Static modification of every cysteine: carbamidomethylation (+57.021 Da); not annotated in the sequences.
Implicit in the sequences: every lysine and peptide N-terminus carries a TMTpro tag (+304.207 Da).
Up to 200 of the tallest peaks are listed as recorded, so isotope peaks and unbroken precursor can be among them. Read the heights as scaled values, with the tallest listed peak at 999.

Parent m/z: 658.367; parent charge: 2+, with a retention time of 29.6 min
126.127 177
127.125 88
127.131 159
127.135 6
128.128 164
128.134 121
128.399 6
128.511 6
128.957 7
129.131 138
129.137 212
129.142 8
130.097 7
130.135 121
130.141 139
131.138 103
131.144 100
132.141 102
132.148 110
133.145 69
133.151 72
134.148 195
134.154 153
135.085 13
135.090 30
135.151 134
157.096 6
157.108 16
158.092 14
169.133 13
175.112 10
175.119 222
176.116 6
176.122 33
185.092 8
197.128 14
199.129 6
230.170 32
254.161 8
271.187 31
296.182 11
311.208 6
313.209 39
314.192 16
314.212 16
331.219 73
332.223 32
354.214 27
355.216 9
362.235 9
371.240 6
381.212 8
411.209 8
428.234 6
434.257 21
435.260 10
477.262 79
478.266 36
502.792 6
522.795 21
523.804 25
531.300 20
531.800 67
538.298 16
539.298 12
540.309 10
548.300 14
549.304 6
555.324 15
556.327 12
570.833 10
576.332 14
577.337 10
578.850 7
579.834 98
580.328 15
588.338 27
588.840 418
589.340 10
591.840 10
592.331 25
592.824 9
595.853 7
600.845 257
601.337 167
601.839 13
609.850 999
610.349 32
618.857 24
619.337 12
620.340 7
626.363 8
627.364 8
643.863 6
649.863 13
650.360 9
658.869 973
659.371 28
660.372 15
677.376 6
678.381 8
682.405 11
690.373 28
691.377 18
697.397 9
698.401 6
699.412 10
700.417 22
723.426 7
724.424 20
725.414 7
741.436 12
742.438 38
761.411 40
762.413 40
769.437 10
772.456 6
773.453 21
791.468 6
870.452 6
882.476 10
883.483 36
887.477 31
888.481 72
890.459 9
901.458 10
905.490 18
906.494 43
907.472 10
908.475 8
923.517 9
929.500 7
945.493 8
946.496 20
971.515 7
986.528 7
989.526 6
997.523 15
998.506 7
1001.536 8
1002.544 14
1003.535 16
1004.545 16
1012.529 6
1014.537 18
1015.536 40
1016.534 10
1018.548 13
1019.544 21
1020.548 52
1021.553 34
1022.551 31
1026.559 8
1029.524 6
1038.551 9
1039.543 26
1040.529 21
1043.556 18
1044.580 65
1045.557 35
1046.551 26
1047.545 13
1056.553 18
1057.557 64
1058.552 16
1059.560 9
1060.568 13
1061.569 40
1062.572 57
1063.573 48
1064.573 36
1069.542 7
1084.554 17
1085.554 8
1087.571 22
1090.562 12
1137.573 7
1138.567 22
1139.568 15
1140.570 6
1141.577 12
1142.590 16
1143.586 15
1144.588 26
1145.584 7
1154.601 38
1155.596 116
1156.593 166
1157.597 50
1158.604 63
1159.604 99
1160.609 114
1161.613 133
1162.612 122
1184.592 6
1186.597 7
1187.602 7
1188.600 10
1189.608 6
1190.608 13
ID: ENAAAPSPVR - 0.90
PTMs: only the fixed ones | Formula: C50[13C]7H95N15[15N]2O18 | Calculated mass: 1314.7217 Da | Backbone bonds with an ion: 7 of 9 | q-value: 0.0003 | From protein: Paralemmin-1 (PALM, O75781) | Position in protein: 110-119 | Taxon: Homo sapiens | Neutral mass: 1314.719 Da
What each peak is:
- 175.119: y1
- 371.240: y3
- 555.324: y5
- 626.363: y6
- 697.397: y7
- 882.476: y9
- 434.257: b1
- 548.300: b2
- 619.337: b3
- 690.373: b4
- 761.411: b5
- 945.493: b7
- 157.108: y1-H2O
- 158.092: y1-NH3
- 354.214: y3-NH3
- 538.298: y5-NH3
- 126.127: reporter
- 127.125: reporter
- 127.131: reporter
- 127.135: reporter
- 128.128: reporter
- 128.134: reporter
- 129.131: reporter
- 129.137: reporter
- 129.142: reporter
- 130.135: reporter
- 130.141: reporter
- 131.138: reporter
- 131.144: reporter
- 132.141: reporter
- 132.148: reporter
- 133.145: reporter
- 133.151: reporter
- 134.148: reporter
- 134.154: reporter
- 135.151: reporter
- 176.122: y1 M+1
- 355.216: y3-NH3 M+1
- 435.260: b1 M+1
- 549.304: b2 M+1
- 620.340: b3 M+1
- 691.377: b4 M+1
- 698.401: y7 M+1
- 762.413: b5 M+1

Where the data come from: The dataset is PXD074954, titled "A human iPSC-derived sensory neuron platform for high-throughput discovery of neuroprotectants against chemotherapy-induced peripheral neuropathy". The origin of the sample is Homo sapiens. Experimental condition: run type: fraction series; extract: Fe-NTA phosphopeptide enrichment; fraction: 7. The sample was digested using trypsin. Mass spectrometer Orbitrap Ascend, fragmentation HCD.